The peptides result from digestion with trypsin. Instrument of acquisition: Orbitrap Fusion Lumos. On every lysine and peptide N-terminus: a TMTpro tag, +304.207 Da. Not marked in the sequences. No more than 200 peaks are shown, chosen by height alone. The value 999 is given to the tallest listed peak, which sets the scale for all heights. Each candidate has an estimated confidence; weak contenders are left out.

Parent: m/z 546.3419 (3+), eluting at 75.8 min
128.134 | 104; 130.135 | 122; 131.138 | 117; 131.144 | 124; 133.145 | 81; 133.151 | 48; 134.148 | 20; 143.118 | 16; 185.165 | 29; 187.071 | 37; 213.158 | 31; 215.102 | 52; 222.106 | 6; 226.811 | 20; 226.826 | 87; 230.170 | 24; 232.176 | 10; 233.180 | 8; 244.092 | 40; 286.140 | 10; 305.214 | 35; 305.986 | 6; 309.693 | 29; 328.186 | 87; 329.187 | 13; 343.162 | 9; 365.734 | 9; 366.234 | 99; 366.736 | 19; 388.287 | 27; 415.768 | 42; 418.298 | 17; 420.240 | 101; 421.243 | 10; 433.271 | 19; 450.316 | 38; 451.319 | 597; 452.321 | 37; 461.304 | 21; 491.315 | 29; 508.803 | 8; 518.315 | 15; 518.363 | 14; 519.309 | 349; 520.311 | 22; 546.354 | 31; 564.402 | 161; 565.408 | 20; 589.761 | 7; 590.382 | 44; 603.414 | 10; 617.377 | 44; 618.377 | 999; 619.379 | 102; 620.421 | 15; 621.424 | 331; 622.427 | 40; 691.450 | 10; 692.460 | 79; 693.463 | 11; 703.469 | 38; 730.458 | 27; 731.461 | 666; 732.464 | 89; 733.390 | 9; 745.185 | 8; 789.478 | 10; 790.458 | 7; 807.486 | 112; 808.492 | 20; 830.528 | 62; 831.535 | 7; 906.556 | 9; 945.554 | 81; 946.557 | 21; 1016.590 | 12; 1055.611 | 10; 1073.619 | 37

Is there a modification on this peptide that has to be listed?
Modifications to report: none.

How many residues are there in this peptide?
The peptide is 10 residues long.

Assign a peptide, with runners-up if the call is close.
{"DVVLVDAGLK": 0.99}

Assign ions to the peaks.
128.134	reporter
130.135	reporter
131.138	reporter
131.144	reporter
133.145	reporter
133.151	reporter
134.148	reporter
185.165	internal-VL-CO
187.071	internal-DA
213.158	internal-VL
215.102	internal-VD
244.092	internal-DAG
286.140	internal-VDA
305.214	cleaved tag
328.186	internal-LVD
329.187	internal-LVD iso1
343.162	internal-VDAG
420.240	b1
421.243	b1 iso1
451.319	y1
452.321	y1 iso1
491.315	a2
519.309	b2
520.311	b2 iso1
564.402	y2
565.408	y2 iso1
590.382	a3
603.414	y3-H2O
618.377	b3
619.379	b3 iso1
621.424	y3
622.427	y3 iso1
692.460	y4
693.463	y4 iso1
703.469	a4
731.461	b4
732.464	b4 iso1
789.478	y5-H2O
790.458	y5-NH3
807.486	y5
808.492	y5 iso1
830.528	b5
831.535	b5 iso1
906.556	y6
945.554	b6
946.557	b6 iso1
1016.590	b7
1055.611	b8-H2O
1073.619	b8

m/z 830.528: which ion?
You are looking at b5 at m/z 830.528, which corresponds to the first 5 residues (DVVLV), charge 1+.

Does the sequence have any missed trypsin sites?
Count: 0.

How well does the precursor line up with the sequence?
Calculation gives m/z 546.3425, hence an error of -1.1 ppm.